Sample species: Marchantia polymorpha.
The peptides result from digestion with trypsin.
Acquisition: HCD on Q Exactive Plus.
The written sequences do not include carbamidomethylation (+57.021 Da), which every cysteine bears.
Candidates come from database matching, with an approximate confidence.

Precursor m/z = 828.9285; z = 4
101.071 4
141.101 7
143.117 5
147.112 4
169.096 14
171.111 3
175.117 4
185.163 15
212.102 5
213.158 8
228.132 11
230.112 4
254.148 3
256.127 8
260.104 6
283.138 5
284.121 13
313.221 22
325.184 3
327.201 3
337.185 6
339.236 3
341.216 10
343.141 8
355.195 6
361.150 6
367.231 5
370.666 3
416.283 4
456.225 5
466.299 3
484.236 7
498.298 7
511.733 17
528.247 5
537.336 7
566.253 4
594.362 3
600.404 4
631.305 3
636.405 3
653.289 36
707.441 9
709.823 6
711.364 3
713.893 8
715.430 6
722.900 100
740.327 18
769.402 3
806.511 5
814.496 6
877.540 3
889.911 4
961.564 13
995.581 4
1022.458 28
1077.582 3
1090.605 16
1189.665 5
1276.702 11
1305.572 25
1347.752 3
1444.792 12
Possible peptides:
* LGGIPVGIVAVETQTVMQTIPADPGQPDSHER | 90%
Elemental formula: C143H234N40O48S
Precursor mass error: +0.9 ppm
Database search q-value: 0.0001
Stretches of unproven order: L1-G2, P5-V6, V11-V16, M17-T19, P21-D23, P24-Q26, P27-D28, S29-E31
Fragment ions: 653.289 y12²⁺, 1022.458 y9, 1305.572 y12, 313.221 a4, 740.327 y6, 511.733 y9²⁺, 284.121 internal PAD, 228.132 b3, 341.216 b4, 707.441 b8, 343.141 internal MQT-H2O, 537.336 b6, 709.823 y13²⁺, 361.150 internal MQT, 143.117 a2, 283.138 internal PGQ, 367.231 internal GIPV, 806.511 b9, 528.247 y4, 889.911 y16²⁺, 566.253 internal PADPGQ, 175.117 y1, 101.071 imm(Q), 370.666 y6²⁺, 171.111 b2, 594.362 b7, 466.299 internal PVGIV, 325.184 internal GGIP, 877.540 b10, 254.148 internal PVG